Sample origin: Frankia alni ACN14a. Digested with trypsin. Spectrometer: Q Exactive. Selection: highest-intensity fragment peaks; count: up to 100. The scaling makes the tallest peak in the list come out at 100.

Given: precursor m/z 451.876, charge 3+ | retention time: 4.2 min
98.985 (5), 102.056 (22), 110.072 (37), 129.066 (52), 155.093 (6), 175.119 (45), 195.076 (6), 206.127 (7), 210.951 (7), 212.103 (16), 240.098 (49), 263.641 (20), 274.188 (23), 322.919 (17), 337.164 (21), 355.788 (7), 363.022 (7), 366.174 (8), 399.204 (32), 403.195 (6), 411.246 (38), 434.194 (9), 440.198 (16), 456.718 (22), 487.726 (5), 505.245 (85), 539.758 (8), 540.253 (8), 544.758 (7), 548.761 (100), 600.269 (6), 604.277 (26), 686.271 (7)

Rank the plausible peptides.
1. EQSPDRDDHVR [99%]

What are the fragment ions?
102.06 a1 | 110.07 imm. H | 175.12 y1 | 206.13 y3^2 | 240.10 b2-18 | 263.64 y4^2 | 274.19 y2 | 337.16 y8^3 | 366.17 y9^3 | 399.20 y6^2 | 411.25 y3 | 456.72 y7^2 | 505.25 y8^2 | 539.76 y9-18^2 | 540.25 y9-17^2 | 548.76 y9^2 | 604.28 y10-17^2